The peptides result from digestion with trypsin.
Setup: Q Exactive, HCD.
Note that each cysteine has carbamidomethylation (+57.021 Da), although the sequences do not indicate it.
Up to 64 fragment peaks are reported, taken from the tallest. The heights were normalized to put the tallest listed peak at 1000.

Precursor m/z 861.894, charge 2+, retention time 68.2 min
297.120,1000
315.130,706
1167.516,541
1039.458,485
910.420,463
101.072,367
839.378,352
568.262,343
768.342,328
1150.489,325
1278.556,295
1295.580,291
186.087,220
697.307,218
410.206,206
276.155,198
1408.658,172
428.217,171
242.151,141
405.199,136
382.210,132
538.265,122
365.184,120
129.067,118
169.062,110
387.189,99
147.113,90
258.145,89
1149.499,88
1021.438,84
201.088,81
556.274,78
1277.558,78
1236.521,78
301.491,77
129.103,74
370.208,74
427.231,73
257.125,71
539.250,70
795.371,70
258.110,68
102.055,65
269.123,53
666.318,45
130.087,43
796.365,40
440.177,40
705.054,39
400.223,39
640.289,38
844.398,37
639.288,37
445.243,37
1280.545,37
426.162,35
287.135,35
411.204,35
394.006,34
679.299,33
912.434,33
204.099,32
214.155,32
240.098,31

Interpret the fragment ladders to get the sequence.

For the precursor at m/z 861.894 in charge state 2+, the neutral mass is 1721.773 Da.

The y ions, taken from the C-terminus, build up from water plus a proton (19.018):
y1 147.113: +128.095 = K
y2 276.155: +129.042 = E
y3 405.199: +129.044 = E
y4 568.262: +163.063 = Y
y5 697.307: +129.045 = E
y6 768.342: +71.035 = A
y7 839.378: +71.036 = A
y8 910.420: +71.042 = A
y9 1039.458: +129.038 = E
y10 1167.516: +128.058 = Q
y11 1295.580: +128.064 = Q
y12 1408.658: +113.078 = L/I
Going from the last y ion to the whole peptide (MH+): 314.12 = perhaps Q + W (order unknown)

b-ion ladder, read starting at the N-terminus, from a single proton (1.007):
b(n) 315.130: +314.123 = perhaps Q + W (order unknown)
b(n) 428.217: +113.087 = L/I
b(n) 556.274: +128.057 = Q

Partial sequence: {314.123}LQQEAAAEYEEK. Read L as L or I.

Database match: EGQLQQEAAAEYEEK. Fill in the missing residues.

EGQ accounts for the 314.123 gap (calc. 314.123).
Calculated mass 1721.774 Da; observed 1721.773 Da.

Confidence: confident, 99%
Identified fragments:
m/z 101.072: imm(Q)
m/z 102.055: a1
m/z 129.103: y1-H2O
m/z 130.087: y1-NH3
m/z 147.113: y1
m/z 169.062: b2-H2O
m/z 186.087: internal GQ
m/z 201.088: internal EA
m/z 214.155: internal QL-CO
m/z 240.098: internal QE-H2O
m/z 242.151: internal QL
m/z 257.125: internal QQ
m/z 258.110: internal QE
m/z 258.145: y2-H2O
m/z 276.155: y2
m/z 287.135: a3
m/z 297.120: b3-H2O
m/z 315.130: b3
m/z 370.208: internal QLQ
m/z 387.189: y3-H2O
m/z 400.223: a4
m/z 405.199: y3
m/z 410.206: b4-H2O
m/z 427.231: internal GQLQ
m/z 428.217: b4
m/z 538.265: b5-H2O
m/z 539.250: b5-NH3
m/z 556.274: b5
m/z 568.262: y4
m/z 639.288: y11-H2O++
m/z 666.318: b6-H2O
m/z 679.299: y5-H2O
m/z 697.307: y5
m/z 768.342: y6
m/z 795.371: b7-H2O
m/z 839.378: y7
m/z 910.420: y8
m/z 1039.458: y9
m/z 1149.499: y10-H2O
m/z 1150.489: y10-NH3
m/z 1167.516: y10
m/z 1277.558: y11-H2O
m/z 1278.556: y11-NH3
m/z 1295.580: y11
m/z 1408.658: y12